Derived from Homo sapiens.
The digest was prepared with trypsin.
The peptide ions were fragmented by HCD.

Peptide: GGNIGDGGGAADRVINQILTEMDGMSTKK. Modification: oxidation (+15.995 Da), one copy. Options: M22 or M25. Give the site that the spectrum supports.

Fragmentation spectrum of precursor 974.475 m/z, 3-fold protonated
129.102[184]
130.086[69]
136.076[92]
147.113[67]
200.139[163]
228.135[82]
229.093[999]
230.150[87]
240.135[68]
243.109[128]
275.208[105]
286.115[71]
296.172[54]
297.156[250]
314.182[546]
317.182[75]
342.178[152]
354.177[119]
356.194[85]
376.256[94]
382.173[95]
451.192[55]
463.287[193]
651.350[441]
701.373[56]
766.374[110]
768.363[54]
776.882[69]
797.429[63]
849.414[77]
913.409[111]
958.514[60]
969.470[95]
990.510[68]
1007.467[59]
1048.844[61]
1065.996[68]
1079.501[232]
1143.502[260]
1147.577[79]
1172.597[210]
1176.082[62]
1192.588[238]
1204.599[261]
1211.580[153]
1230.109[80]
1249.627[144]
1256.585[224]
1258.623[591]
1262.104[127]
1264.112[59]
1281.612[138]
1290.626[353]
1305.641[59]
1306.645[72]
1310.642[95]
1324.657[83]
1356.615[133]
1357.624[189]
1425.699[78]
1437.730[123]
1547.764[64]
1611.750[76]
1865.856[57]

M22 is the modified position, so the peptide reads GGNIGDGGGAADRVINQILTEM[+15.9949]DGMSTKK. Localization to M22 is in line with y6 at 651.350 and y7 at 766.374; localization to M25 is not.

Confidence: 99%
Identified fragments:
ion	m/z
y1	147.11
y2	275.21
y3	376.26
y4	463.29
y6	651.35
y7	766.37
y8	913.41
y10	1143.50
y11	1256.59
y17++	990.51
y21++	1147.58
y22++	1176.08
y23++	1204.60
y24++	1262.10
y25++	1290.63
b3	229.09
b4	342.18
b15	1310.64
b17++	776.88
y1-H2O	129.10
y1-NH3	130.09
y8-CH4SO	849.41
y10-CH4SO	1079.50
y11-CH4SO	1192.59
y14-CH4SO	1547.76
y17-CH4SO++	958.51
y23-CH4SO++	1172.60
y24-CH4SO++	1230.11
y25-CH4SO++	1258.62
y25-H2O++	1281.61
b5-NH3	382.17
b17-NH3++	768.36
a4	314.18
internal-NI-CO	200.14
internal-NI	228.14
internal-TK	230.15
internal-NQ	243.11
internal-STK	317.18
internal-INQ	356.19